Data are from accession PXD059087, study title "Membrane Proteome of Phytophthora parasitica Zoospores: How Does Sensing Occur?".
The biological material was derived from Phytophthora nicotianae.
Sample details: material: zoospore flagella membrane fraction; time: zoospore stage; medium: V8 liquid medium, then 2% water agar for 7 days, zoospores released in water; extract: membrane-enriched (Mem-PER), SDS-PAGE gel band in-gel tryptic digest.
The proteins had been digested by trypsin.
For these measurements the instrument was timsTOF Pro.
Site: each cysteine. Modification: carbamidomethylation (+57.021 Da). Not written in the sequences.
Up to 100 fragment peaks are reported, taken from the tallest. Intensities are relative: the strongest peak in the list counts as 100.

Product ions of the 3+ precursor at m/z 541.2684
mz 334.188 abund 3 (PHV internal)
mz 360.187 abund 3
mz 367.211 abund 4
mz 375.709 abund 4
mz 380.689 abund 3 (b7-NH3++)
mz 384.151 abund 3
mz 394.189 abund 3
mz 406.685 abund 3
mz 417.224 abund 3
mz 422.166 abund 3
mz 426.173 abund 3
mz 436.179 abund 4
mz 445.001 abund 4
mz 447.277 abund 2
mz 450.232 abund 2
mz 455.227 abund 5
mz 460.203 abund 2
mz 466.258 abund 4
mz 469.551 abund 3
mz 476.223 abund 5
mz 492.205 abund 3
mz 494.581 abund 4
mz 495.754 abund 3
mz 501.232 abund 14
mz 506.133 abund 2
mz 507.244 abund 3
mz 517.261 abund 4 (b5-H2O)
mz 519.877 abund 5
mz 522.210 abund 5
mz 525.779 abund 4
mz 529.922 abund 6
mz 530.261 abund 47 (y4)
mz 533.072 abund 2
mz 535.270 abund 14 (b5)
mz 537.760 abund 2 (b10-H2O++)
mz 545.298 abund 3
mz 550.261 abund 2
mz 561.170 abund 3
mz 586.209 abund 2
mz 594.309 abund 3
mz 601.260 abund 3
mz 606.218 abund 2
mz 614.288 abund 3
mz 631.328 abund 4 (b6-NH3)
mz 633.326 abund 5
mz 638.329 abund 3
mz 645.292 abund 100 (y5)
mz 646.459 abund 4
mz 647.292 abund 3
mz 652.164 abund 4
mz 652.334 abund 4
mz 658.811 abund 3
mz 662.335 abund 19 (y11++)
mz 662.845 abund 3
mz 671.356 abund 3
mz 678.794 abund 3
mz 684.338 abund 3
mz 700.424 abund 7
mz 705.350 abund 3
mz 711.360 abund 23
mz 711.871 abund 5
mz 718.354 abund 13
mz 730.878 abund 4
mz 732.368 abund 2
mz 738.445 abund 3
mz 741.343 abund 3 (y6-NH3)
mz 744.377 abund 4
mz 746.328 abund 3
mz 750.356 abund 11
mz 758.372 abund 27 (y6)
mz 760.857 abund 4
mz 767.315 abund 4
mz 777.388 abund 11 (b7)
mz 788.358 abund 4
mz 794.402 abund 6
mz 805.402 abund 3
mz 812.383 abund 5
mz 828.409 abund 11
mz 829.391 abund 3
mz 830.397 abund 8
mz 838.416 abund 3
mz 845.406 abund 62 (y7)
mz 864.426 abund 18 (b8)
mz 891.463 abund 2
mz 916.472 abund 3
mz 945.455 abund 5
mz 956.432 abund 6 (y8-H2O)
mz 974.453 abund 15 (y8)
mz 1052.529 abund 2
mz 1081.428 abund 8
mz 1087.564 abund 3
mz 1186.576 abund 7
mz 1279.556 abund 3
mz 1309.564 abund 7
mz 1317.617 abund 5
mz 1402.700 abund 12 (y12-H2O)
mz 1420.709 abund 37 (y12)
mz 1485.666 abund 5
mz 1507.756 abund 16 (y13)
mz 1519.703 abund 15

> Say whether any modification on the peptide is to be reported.
No modification to report.

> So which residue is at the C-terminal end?
The residue is lysine (K).

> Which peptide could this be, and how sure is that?
  NSPHVLESIDYGYK	99%

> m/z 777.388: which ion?
The m/z 777.388 peak is b7, meaning the first 7 residues (NSPHVLE), charge 1+.